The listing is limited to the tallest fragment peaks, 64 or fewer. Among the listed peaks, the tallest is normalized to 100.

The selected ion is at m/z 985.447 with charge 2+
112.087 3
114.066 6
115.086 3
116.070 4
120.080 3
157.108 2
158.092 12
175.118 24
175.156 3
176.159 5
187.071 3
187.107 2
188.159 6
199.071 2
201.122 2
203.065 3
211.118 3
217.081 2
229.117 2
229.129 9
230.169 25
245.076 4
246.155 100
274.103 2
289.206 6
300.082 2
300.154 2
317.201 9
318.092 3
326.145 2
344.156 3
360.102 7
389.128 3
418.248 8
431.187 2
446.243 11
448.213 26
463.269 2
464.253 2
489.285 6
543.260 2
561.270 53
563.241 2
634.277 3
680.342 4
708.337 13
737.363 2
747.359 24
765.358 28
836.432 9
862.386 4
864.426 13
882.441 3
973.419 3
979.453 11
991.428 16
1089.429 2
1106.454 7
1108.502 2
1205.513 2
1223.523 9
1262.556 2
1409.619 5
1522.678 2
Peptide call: [TMT6plex]-SEDFGVN[Deamidated]EDLADSDAR
Probability: 0.99
Close rivals: n/a
PTMs: a TMT 6/10/11-plex tag on the N-terminus and deamidation on N7; Formula: C78[13C]4H125N20[15N]O35; Bond coverage: 14 of 15; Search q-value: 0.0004; Source protein: Annexin A1 (ANXA1, P04083); Residues: 189-204; Protein's organism: Homo sapiens
Explained peaks: y2 at 246.155, b3 at 561.270, b5 at 765.358, y4 at 448.213, intact tag at 230.169, y1 at 175.118, y7 at 747.359, y9 at 991.428, b6 at 864.426, b4 at 708.337, y1-NH3 at 158.092, b7 at 979.453, b2 at 446.243, y2-NH3 at 229.129, b1 at 317.201, b9 at 1223.523, a6 at 836.432, a2 at 418.248, int(N[Deamidated]ED) at 360.102, y10 at 1106.454, a1 at 289.206, y13 at 1409.619, a4 at 680.342, int(ED) at 245.076, y8 at 862.386, imm R-NH3 at 112.087, y3-NH3 at 344.156, y6 at 634.277, int(ADSD) at 389.128, y9-H2O at 973.419, imm F at 120.080, int(DSD) at 318.092, int(DS) at 203.065, int(AD) at 187.071, int(ADS) at 274.103, int(DL) at 229.117, a5 at 737.363, y4-NH3 at 431.187, y5 at 563.241, y10-NH3 at 1089.429, int(DL-CO) at 201.122, int(ED-CO) at 217.081, y11 at 1205.513, y1-H2O at 157.108, b12 at 1522.678, b3-H2O at 543.260, y12 at 1262.556, b8 at 1108.502, int(DSD-H2O) at 300.082, int(DLA) at 300.154

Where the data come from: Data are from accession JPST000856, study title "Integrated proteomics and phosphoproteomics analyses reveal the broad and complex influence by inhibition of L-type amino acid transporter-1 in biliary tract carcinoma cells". The sample derives from Homo sapiens. Sample conditions: strain: KKU-100; material: biliary tract cancer cells; extract: whole proteome. Proteolytic enzyme: trypsin. Data were collected on Q Exactive.